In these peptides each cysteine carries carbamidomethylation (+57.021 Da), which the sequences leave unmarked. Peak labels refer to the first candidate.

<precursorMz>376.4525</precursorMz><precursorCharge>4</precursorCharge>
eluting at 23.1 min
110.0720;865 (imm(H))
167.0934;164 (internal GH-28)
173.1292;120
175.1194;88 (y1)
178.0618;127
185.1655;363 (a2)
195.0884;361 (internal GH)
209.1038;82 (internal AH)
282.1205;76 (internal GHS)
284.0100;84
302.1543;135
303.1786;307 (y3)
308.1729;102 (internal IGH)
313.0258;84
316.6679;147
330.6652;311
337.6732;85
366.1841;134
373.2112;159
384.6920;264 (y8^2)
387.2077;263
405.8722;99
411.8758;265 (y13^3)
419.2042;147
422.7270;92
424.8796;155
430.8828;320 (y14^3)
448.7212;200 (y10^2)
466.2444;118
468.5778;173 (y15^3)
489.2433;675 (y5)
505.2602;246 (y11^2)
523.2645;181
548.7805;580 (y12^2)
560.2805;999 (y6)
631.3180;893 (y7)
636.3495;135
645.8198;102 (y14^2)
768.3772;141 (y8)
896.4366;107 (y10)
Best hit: VIGHSLGAHAAGEAGR
Reliability: very strong, 99%
Mods: none | Monoisotopic mass: 1501.7750 Da | Error: +3.9 ppm | Explained intensity: 74% | Backbone bonds with an ion: 12 of 15 | Protein: Pancreatic triacylglycerol lipase (PNLIP, P16233) | Organism: Homo sapiens | Measured neutral mass: 1501.781 Da | Stretches of unproven order: G7-A8, G12-E13, A14-G15

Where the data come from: Sample: Homo sapiens. Peptides were fragmented with HCD.